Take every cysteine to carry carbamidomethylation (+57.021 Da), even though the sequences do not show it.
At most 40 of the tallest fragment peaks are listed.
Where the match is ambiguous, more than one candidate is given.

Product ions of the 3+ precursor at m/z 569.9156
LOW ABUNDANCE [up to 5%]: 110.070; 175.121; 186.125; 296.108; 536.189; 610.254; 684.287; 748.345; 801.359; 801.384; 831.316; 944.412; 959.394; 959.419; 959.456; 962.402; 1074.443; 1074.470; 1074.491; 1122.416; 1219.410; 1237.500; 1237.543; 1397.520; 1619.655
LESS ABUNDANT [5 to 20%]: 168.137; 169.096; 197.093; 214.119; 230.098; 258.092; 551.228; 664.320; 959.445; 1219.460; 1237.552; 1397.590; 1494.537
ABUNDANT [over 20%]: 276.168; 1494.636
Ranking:
* VNPCYDGTHLCDTR (99%)
PTMs: only the fixed ones | Elemental formula: C69H106N22O25S2 | Theoretical neutral mass: 1706.7141 Da | Mass error: +6.4 ppm | Intensity explained: 73% | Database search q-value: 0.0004
Ion assignments:
mz,ion
110.070,Imm-H
175.121,y1
186.125,a2
197.093,b2-17
214.119,b2
230.098,int. PC-28
258.092,int. PC
276.168,y2
536.189,int. PCYD
551.228,y4
610.254,y10-18^2
664.320,y5
801.359,y6
959.445,y8
1074.470,y9
1237.543,y10
1397.590,y11
1494.636,y12

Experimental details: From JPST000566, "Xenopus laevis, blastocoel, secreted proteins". In terms of species, the sample is from Xenopus laevis. Proteins were digested with trypsin.